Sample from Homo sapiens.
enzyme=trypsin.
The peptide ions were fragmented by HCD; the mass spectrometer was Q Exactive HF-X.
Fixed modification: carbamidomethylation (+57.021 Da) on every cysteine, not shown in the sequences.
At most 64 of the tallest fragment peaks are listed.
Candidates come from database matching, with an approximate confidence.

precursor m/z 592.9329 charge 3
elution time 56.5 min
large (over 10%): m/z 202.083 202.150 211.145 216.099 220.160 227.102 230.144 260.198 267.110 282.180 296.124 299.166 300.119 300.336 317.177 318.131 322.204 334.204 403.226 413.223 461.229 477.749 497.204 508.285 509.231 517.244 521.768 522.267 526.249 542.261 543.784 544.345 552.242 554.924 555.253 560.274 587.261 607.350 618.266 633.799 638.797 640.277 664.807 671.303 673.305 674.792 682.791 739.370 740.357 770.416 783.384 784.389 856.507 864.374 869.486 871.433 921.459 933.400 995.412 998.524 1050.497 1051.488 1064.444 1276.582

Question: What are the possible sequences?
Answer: NSK(+4)S(ph)PEEHLEEMMK(+4), probability 99%

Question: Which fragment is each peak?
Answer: {"b2": 202.083, "SK(+4)-H2O internal": 202.150, "SK(+4) internal": 220.160, "PE internal": 227.102, "EH internal": 267.110, "y2": 282.180, "b3-NH3": 317.177, "b3": 334.204, "b4-H3PO4": 403.226, "y3": 413.223, "y7 2+": 461.229, "b8 2+": 497.204, "y8-NH3 2+": 517.244, "y4": 542.261, "p-H3PO4 3+": 560.274, "p-NH3 3+": 587.261, "b10 2+": 618.266, "b11-H3PO4 2+": 633.799, "y10 2+": 638.797, "y5": 671.303, "y11-H3PO4 2+": 673.305, "b11 2+": 682.791, "y12-H3PO4 2+": 739.370, "y6": 784.389, "y7": 921.459, "y8": 1050.497, "y10": 1276.582}

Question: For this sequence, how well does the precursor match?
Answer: By calculation the m/z is 592.9310, which means an error of +3.2 ppm.